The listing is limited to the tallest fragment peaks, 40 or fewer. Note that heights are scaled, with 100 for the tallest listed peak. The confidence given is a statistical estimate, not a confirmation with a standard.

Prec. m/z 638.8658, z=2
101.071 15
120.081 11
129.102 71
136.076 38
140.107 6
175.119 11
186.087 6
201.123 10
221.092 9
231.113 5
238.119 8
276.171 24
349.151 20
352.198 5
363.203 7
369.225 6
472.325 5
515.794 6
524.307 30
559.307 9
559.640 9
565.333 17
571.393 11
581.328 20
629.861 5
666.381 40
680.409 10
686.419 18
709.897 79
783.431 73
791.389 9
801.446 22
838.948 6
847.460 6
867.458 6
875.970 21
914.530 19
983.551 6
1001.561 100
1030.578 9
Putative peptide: FKSLDDVIK(+56.03)R (probable, 90%)
PTMs: propionylation on K9
Chemical formula: C58H97N15O17
Theoretical neutral mass: 1275.7187 Da
Intensity explained: 43%
Backbone bonds with an ion: 8 of 9
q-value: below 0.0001
Taxon: Homo sapiens
Precursor neutral mass: 1275.717 Da
Order not shown by the fragments: I8-K9
Interpreted peaks: immonium F = 120.081, y1+ = 175.119, int. SL = 201.123, b2+ = 276.171, b3+ = 363.203, y3+ = 472.325, y9++ = 565.333, y4+ = 571.393, precursor-H2O++ = 629.861, y5+ = 686.419, y6-H2O+ = 783.431, y6+ = 801.446, y7+ = 914.530, y8-H2O+ = 983.551, y8+ = 1001.561

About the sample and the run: Organisms in this study: Escherichia coli and Homo sapiens. Proteins were cut into peptides with trypsin. Fragmentation by HCD; spectra measured on Orbitrap Eclipse.